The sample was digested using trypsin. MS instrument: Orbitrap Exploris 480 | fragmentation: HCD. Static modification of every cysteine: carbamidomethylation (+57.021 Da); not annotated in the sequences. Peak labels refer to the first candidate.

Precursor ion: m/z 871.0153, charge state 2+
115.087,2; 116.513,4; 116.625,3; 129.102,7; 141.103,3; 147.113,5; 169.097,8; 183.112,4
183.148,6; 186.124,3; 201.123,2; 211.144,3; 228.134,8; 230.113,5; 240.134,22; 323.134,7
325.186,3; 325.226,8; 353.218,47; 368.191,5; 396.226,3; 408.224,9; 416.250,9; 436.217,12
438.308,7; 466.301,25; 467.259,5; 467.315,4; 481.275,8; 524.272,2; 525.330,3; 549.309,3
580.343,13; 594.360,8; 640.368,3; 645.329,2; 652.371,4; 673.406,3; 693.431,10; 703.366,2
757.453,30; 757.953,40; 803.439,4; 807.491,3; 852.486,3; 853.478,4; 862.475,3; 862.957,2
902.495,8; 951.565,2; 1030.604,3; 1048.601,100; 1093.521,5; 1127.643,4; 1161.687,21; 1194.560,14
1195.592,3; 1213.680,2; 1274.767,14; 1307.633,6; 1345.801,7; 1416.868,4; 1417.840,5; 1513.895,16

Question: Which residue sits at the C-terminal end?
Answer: Lysine (K).

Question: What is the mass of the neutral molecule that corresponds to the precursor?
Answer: Mass (neutral) 1740.016 Da, computed as (m/z − 1.00728) × 2.

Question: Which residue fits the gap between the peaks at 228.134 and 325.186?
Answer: The two peaks differ by 97.052; this matches proline (P), residue mass 97.053.

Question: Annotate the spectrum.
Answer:
mz,ion
1048.601,y9
353.218,internal PAAL
757.953,y14^2 M+1
757.453,y14^2
466.301,internal PAALI
240.134,internal PAA
1161.687,y10
1513.895,y14
1274.767,y11
580.343,b7
693.431,b8
228.134,b3
169.097,internal PA
129.102,y1-H2O
1345.801,y12
183.148,internal IP-CO
467.259,b6
147.113,y1
183.112,internal SI-H2O
1416.868,y13
652.371,y5
211.144,internal IP
852.486,y7
396.226,b5
673.406,y12^2
640.368,internal PVSIKD
1030.604,y9-H2O
141.103,internal PA-CO
325.186,b4
524.272,y4
951.565,y8
201.123,internal SI

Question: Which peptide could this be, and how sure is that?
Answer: GAVPAALIPVSIKDYVK
Confidence: very high

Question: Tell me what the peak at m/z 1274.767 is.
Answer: Assignment for m/z 1274.767: y11, i.e. the last 11 residues (LIPVSIKDYVK), charge 1+.

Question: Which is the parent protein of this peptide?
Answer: Putative beta-lactamase-inhibitor-like PepSY-like domain-containing protein (DW712_03975, A0A412PG18, Bacteroides intestinalis), residues 88 to 104.